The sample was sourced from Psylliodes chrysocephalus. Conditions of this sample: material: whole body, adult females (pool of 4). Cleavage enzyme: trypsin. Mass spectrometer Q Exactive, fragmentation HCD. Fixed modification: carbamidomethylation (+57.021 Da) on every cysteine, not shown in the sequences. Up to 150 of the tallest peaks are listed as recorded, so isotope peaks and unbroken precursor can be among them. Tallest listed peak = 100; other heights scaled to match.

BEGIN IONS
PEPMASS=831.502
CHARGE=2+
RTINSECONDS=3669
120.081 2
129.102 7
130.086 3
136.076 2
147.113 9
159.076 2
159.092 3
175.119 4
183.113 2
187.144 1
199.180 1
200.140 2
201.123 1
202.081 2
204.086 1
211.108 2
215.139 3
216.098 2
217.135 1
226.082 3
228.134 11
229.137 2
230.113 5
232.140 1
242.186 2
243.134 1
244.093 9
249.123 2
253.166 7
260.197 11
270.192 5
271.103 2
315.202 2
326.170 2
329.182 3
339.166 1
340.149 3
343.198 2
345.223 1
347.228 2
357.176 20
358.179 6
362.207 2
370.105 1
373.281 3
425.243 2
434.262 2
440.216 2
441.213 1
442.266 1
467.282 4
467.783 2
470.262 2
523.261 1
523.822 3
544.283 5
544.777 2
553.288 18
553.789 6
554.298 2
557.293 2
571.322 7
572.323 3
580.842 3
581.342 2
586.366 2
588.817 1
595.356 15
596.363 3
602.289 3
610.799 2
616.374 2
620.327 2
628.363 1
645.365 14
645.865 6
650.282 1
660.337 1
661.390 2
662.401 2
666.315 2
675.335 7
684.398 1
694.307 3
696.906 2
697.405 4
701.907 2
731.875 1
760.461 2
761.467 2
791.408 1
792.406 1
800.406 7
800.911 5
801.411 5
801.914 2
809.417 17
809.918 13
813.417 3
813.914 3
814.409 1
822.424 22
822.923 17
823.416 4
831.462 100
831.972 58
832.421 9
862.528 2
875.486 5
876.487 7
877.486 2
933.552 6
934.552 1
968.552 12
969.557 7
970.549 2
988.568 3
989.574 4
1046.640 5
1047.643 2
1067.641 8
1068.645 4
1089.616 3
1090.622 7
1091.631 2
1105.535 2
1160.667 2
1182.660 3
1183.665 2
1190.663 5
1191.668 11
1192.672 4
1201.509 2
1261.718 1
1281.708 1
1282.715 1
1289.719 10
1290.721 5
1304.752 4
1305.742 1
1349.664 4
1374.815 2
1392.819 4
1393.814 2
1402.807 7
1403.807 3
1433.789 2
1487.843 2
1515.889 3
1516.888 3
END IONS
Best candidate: IRPLDGPLAINEILK, firm, 99%
Mods: none
Intensity explained: 28%
Backbone bonds with an ion: 9 of 14
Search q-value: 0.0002
Precursor neutral mass: 1660.989 Da
Order not shown by the fragments: I1-R2, P3-L4, G6-A9
Interpreted peaks:
  357.176 internal INE
  595.356 b5
  645.365 b12²⁺
  260.197 y2
  1289.719 b12
  147.113 y1
  1067.641 y10
  253.166 b2-NH3
  1402.807 b13
  129.102 y1-H2O
  358.179 internal INE isotope
  645.865 b12²⁺ isotope
  933.552 b9
  270.192 b2
  1290.721 b12 isotope
  1046.640 b10
  467.282 b9²⁺
  1392.819 y13
  1068.645 y10 isotope
  130.086 y1-NH3
  1515.889 b14
  1403.807 b13 isotope
  580.842 b11²⁺
  373.281 y3
  1182.660 y11
  1516.888 b14 isotope
  523.822 b10²⁺
  596.363 b5 isotope
  1393.814 y13 isotope
  470.262 internal INEI
  616.374 y5
  1183.665 y11 isotope
  1374.815 a13
  1047.643 b10 isotope
  701.907 b13²⁺
  242.186 y2-H2O
  581.342 b11²⁺ isotope
  1160.667 b11
  696.906 y13²⁺
  467.783 b9²⁺ isotope
  326.170 internal PLD
  339.166 internal INE-H2O
  934.552 b9 isotope
  1261.718 a12